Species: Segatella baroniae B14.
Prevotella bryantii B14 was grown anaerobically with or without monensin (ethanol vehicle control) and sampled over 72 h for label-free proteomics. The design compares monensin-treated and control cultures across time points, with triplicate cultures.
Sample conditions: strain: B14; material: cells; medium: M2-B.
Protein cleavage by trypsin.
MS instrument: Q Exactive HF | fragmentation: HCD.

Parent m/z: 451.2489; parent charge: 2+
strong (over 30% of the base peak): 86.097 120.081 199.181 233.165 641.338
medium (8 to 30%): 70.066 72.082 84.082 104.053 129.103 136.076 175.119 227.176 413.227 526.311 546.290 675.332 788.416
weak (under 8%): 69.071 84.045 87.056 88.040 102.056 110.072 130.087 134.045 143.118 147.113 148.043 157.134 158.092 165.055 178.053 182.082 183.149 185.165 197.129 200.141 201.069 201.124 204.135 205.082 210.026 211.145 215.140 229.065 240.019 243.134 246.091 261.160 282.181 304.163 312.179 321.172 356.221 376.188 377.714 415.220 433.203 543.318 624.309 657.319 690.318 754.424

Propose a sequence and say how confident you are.
FLDLTHR [0.99]

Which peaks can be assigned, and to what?
86.097 [imm L/I]; 120.081 [imm F]; 641.338 [y5]; 233.165 [a2]; 175.119 [y1]; 526.311 [y4]; 413.227 [y3]; 754.424 [y6]; 261.160 [b2]; 376.188 [b3]; 377.714 [y6(2+)]; 110.072 [imm H]; 312.179 [y2]; 624.309 [y5-NH3]; 215.140 [int(LT)]; 88.040 [imm D]; 158.092 [y1-NH3]; 321.172 [y5(2+)]; 197.129 [int(LT-H2O)]

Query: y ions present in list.
y1, y2, y3, y4, y5 and y6.

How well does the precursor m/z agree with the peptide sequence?
Error in ppm: +1.7 (calculated m/z 451.2482).

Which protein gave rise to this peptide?
Protein SamA (PBR_2245, D8DV60), residues 98 to 104.